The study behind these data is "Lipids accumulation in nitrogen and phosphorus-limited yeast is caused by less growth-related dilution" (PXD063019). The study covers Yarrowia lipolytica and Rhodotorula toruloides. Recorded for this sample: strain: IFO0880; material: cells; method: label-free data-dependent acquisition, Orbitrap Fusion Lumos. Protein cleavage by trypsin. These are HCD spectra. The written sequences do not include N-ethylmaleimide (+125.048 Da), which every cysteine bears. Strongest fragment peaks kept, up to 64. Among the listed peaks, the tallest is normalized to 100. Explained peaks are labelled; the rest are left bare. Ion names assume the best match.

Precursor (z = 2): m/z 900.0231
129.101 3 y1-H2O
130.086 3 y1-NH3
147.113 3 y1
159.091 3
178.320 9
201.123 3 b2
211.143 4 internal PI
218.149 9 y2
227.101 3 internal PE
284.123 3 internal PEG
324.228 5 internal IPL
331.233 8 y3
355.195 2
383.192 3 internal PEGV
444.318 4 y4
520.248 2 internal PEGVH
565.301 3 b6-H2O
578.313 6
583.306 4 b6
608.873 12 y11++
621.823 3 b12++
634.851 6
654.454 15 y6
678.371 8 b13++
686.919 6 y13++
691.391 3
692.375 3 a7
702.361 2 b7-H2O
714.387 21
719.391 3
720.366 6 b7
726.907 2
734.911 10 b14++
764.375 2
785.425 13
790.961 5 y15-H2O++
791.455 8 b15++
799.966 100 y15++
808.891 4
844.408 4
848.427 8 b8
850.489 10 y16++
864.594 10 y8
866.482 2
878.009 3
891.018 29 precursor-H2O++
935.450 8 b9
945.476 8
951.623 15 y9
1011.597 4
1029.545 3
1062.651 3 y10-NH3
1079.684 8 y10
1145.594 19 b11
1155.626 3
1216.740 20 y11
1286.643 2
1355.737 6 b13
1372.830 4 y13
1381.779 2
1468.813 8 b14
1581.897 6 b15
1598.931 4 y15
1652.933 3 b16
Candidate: VTPEGVHQSPIPLLLAK
Estimated confidence: 99%
Modified residues: none
Chemical formula: C83H139N21O23
Precursor mass error: -2.0 ppm
Measured neutral mass: 1798.032 Da
Peptide ends: one end was not made by the enzyme